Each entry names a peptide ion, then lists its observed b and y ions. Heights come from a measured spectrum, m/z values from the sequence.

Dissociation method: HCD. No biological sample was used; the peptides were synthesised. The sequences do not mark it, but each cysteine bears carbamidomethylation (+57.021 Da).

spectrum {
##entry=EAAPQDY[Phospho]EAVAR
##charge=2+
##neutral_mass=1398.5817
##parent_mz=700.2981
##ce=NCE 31
Peak m/z	relative abundance	label
175.1190	2	y1
201.0870	4	b2
246.1561	4	y2
345.2245	2	y3
416.2616	2	y4
516.2133	3	y8 2+
545.3042	2	y5
564.7397	100	y9 2+
600.2582	10	y10 2+
788.3339	4	y6
903.3608	12	y7
1128.4722	12	y9
}

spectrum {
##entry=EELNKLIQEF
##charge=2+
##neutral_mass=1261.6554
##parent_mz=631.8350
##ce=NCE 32
Peak m/z	relative abundance	label
166.0863	100	y1
259.0925	39	b2
295.1288	9	y2
372.1765	6	b3
423.1874	14	y3
486.2195	5	b4
536.2715	2	y4
614.3144	8	b5
649.3555	1	y5
727.3985	27	b6
777.4505	13	y6
840.4825	21	b7
891.4935	13	y7
968.5411	9	b8
1004.5775	11	y8
1097.5837	2	b9
}

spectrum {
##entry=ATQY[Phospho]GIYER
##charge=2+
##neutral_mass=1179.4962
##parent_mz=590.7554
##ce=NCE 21
Peak m/z	relative abundance	label
173.0921	12	b2
175.1190	8	y1
301.1506	4	b3
304.1616	9	y2
467.2249	30	y3
504.7130	100	y7 2+
544.1803	13	b4
555.2368	39	y8 2+
580.3090	5	y4
601.2018	4	b5
637.3304	34	y5
714.2858	7	b6
877.3492	3	b7
880.3600	44	y6
1006.3918	3	b8
1008.4186	15	y7
}

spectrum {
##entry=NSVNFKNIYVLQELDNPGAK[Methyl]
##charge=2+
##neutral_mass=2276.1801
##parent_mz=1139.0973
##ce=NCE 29
Peak m/z	relative abundance	label
202.0822	10	b2
386.2398	62	y4
500.2827	91	y5
562.2620	13	b5
615.3097	11	y6
728.3937	18	y7
804.3999	16	b7
857.4363	15	y8
917.4839	56	b8
932.0042	12	y16 2+
985.4949	38	y9
989.0256	18	y17 2+
1038.5598	12	y18 2+
1080.5472	13	b9
1098.5790	79	y10
1179.6157	17	b10
1197.6473	37	y11
1360.7107	100	y12
1473.7948	30	y13
1587.8376	66	y14
1777.9119	11	b15
}

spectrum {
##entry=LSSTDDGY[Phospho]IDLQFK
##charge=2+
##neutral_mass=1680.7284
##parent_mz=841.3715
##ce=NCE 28
Peak m/z	relative abundance	label
147.1128	32	y1
201.1234	46	b2
294.1812	46	y2
422.2398	53	y3
504.2300	10	b5
535.3239	54	y4
650.3508	65	y5
697.7974	16	y11 2+
741.3134	10	y12 2+
763.4349	62	y6
1006.4645	32	y7
1063.4860	100	y8
1178.5129	83	y9
1293.5399	73	y10
}

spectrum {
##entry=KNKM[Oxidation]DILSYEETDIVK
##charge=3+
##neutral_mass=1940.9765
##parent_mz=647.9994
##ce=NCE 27
Peak m/z	relative abundance	label
147.1128	16	y1
246.1812	11	y2
317.1549	4	b5 2+
359.2653	6	y3
373.6969	19	b6 2+
417.2162	5	y7 2+
430.2390	17	b7 2+
473.7549	12	b8 2+
498.7478	16	y8 2+
518.2755	6	b4
542.2639	5	y9 2+
555.2866	5	b9 2+
575.3399	19	y5
598.8059	6	y10 2+
619.8079	8	b10 2+
633.3025	25	b5
684.3292	4	b11 2+
704.3825	54	y6
746.3865	57	b6
792.3665	6	b13 2+
833.4251	91	y7
859.4706	28	b7
946.5026	21	b8
996.4884	51	y8
1083.5204	100	y9
1196.6045	24	y10
}